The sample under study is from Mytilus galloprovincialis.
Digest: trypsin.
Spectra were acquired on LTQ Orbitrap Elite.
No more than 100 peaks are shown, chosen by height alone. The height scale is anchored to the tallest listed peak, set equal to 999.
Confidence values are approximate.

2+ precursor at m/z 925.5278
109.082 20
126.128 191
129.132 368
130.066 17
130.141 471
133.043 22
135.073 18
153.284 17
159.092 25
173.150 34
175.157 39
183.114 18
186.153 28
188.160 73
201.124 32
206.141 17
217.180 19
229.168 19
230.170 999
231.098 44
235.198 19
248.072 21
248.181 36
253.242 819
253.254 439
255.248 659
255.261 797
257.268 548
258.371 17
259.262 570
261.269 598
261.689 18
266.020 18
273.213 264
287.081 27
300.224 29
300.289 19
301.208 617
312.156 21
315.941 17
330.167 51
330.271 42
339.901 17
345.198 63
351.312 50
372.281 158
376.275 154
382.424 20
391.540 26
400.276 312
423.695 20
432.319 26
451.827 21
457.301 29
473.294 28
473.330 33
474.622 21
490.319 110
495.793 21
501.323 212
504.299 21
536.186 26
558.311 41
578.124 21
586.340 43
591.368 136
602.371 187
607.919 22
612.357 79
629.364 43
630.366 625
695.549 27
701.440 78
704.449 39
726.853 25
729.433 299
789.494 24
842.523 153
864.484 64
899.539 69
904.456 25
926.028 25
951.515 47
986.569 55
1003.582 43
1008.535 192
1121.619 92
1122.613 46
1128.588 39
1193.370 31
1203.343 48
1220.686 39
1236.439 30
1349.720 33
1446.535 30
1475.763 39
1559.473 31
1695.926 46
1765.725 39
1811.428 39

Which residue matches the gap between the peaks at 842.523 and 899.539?
Difference 57.016, in line with glycine (G) (residue mass 57.021).

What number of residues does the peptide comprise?
A total of 13 residues.

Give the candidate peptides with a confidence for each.
[TMT6plex]-AVTEVLGSC[Carbamidomethyl]LTNK[TMT6plex]
ID confidence: very strong, 99%
Not ruled out: none

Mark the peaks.
reporter 126.128
reporter 129.132
reporter 130.141
imm C(cam) 133.043
whole tag 230.170
a1+ 273.213
b1+ 301.208
int. VTE-H2O 312.156
int. VTE 330.167
a2+ 372.281
y1+ 376.275
b2+ 400.276
y2-NH3+ 473.294
a3+ 473.330
y2+ 490.319
b3+ 501.323
y3+ 591.368
a4+ 602.371
b4-H2O+ 612.357
b4+ 630.366
a5+ 701.440
y4+ 704.449
b5+ 729.433
b6+ 842.523
y5+ 864.484
b7+ 899.539
y6+ 951.515
b8+ 986.569
y7+ 1008.535
y8+ 1121.619
y8+ isotope 1122.613
b9-H2O+ 1128.588
y9+ 1220.686
y10+ 1349.720

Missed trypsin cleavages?
Missed cleavages: none.

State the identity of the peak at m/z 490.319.
m/z 490.319 is y2+: the last 2 residues (NK), charge 1+.

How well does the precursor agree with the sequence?
The computed m/z is 925.5265; the error is therefore +1.4 ppm.